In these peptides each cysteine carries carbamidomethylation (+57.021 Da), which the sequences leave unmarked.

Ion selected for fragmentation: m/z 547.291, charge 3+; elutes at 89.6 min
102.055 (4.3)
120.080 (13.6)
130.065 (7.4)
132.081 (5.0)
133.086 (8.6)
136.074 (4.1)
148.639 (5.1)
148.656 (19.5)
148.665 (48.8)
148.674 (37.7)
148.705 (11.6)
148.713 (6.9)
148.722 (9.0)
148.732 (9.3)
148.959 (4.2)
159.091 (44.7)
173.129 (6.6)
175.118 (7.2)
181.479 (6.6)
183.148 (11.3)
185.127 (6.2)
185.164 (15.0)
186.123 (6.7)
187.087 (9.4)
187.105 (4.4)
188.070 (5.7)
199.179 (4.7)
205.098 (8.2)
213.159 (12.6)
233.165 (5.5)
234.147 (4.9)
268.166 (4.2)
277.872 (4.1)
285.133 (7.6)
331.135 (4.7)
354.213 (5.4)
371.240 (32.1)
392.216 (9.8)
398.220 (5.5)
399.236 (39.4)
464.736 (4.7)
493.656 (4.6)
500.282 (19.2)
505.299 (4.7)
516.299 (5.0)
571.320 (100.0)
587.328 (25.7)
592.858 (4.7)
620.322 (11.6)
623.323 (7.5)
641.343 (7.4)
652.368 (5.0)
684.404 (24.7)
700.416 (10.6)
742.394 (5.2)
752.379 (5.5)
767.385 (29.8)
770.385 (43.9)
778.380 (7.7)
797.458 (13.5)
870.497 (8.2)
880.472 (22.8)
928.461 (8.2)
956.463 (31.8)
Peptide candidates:
- FHLATAEWIAEPVR (99%)
Molecular formula: C77H114N20O20
Calculated mass: 1638.8518 Da
Backbone bonds with an ion: 9 of 13
Protein: Large ribosomal subunit protein mL62 (MRPL58, Q14197)
Observed mass: 1638.851 Da
Residues the ladder does not order: F1-H2, A4-A6, P12-V13
Labelled peaks: immonium E 102.055, immonium F 120.080, immonium W 159.091, y1 175.118, internal-LA 185.127, y3++ 186.123, b2 285.133, y3-NH3 354.213, y3 371.240, b3 398.220, y4 500.282, y5 571.320, b6-H2O 623.323, b6 641.343, y6 684.404, a7 742.394, b7-H2O 752.379, b7 770.385, y7 870.497, b8 956.463

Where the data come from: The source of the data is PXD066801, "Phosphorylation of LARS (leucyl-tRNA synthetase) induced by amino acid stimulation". Species of origin: Homo sapiens. Enzymatic digestion was performed using trypsin. The instrument used was Orbitrap Eclipse.